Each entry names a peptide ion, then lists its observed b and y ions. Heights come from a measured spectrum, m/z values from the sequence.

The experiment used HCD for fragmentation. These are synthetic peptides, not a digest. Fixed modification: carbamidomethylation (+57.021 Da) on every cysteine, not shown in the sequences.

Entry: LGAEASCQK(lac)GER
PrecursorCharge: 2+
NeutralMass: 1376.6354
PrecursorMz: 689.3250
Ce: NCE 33
mz: [171.113, 175.119, 242.150, 361.183, 371.193, 561.299, 689.358]
intensity: [22, 34, 10, 19, 3, 13, 100]
assignment: ["b2", "y1", "b3", "y3", "b4", "y4", "y5"]

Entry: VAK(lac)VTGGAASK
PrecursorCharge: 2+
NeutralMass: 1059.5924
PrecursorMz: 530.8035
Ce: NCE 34
mz: [147.113, 171.113, 234.145, 305.182, 371.229, 376.219, 433.241, 445.751, 470.297, 481.269, 490.262, 591.310, 690.378, 890.494, 961.531]
intensity: [6, 14, 12, 10, 67, 4, 5, 15, 3, 4, 24, 100, 82, 36, 15]
assignment: ["y1", "b2", "y2", "y3", "b3", "y4", "y5", "y9++", "b4", "y10++", "y6", "y7", "y8", "y9", "y10"]

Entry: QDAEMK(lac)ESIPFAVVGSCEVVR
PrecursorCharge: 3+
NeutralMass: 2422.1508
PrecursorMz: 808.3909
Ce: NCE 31
mz: [175.119, 244.093, 274.187, 315.130, 373.256, 388.168, 403.695, 444.173, 496.205, 502.298, 575.213, 601.274, 710.327, 775.329, 806.383, 809.395, 881.422, 904.372, 924.980, 991.404, 1104.488, 1348.609]
intensity: [17, 7, 10, 7, 2, 5, 4, 5, 1, 3, 5, 4, 2, 11, 17, 100, 1, 4, 1, 3, 16, 1]
assignment: ["y1", "b2", "y2", "b3", "y3", "b6++", "y7++", "b4", "b8++", "y4", "b5", "b10++", "b12++", "b6", "y7", "b14++", "b16++", "b7", "y16++", "b8", "b9", "b11"]

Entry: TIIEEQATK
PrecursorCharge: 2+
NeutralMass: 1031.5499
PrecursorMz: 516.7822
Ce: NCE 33
mz: [147.113, 215.139, 248.160, 319.198, 328.223, 409.716, 447.256, 576.299, 705.341, 714.367, 785.404, 818.425, 931.509]
intensity: [12, 38, 5, 7, 2, 5, 7, 17, 34, 1, 1, 100, 2]
assignment: ["y1", "b2", "y2", "y3", "b3", "y7++", "y4", "y5", "y6", "b6", "b7", "y7", "y8"]

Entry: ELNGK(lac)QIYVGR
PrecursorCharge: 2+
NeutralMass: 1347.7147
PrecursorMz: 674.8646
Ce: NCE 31
mz: [175.119, 232.140, 243.134, 331.209, 357.177, 414.198, 468.269, 494.272, 496.780, 553.801, 559.298, 607.356, 614.314, 735.415, 742.373, 855.457, 935.531, 992.552, 1018.520, 1106.595, 1219.679]
intensity: [10, 84, 17, 47, 3, 10, 7, 100, 1, 1, 1, 56, 4, 93, 4, 1, 18, 56, 1, 41, 1]
assignment: ["y1", "y2", "b2", "y3", "b3", "b4", "y7++", "y4", "y8++", "y9++", "b9++", "y5", "b5", "y6", "b6", "b7", "y7", "y8", "b8", "y9", "y10"]

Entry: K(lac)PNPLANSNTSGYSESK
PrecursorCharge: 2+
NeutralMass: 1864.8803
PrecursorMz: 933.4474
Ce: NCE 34
mz: [147.113, 234.145, 298.176, 363.187, 412.219, 450.219, 509.272, 613.283, 622.356, 670.304, 693.393, 727.842, 757.336, 807.436, 833.389, 858.384, 972.427, 1059.459, 1173.502, 1244.539, 1357.623, 1454.676, 1568.719]
intensity: [11, 50, 57, 13, 100, 38, 12, 16, 24, 25, 15, 39, 28, 7, 32, 20, 21, 24, 58, 75, 19, 80, 12]
assignment: ["y1", "y2", "b2", "y3", "b3", "y4", "b4", "y5", "b5", "y6", "b6", "y14++", "y7", "b7", "y16++", "y8", "y9", "y10", "y11", "y12", "y13", "y14", "y15"]

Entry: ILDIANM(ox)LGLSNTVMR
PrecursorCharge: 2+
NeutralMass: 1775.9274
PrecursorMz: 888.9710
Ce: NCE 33
mz: [175.119, 227.175, 306.159, 342.202, 620.318, 707.350, 787.402, 820.435, 877.456, 990.540, 1251.618]
intensity: [43, 28, 10, 100, 13, 32, 6, 14, 72, 22, 6]
assignment: ["y1", "b2", "y2", "b3", "y5", "y6", "b7", "y7", "y8", "y9", "y11"]

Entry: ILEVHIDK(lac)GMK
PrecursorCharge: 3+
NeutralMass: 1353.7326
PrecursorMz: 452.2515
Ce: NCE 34
mz: [147.113, 227.175, 268.149, 278.153, 335.175, 450.734, 500.268, 535.291, 564.790, 592.345, 621.332, 650.318, 763.402, 900.461, 999.529, 1128.572]
intensity: [34, 10, 7, 11, 25, 100, 31, 50, 8, 5, 18, 60, 81, 58, 21, 4]
assignment: ["y1", "b2", "y4++", "y2", "y3", "y7++", "y8++", "y4", "y9++", "b5", "y10++", "y5", "y6", "y7", "y8", "y9"]

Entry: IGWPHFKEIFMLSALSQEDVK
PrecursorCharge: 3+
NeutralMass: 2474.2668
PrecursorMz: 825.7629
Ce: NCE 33
mz: [147.113, 171.113, 246.181, 361.208, 490.251, 705.341, 818.425, 869.458, 889.463, 976.495, 1011.522, 1089.579, 1220.619, 1367.688]
intensity: [77, 16, 28, 13, 12, 54, 54, 14, 34, 100, 13, 58, 35, 18]
assignment: ["y1", "b2", "y2", "y3", "y4", "y6", "y7", "y15++", "y8", "y9", "y17++", "y10", "y11", "y12"]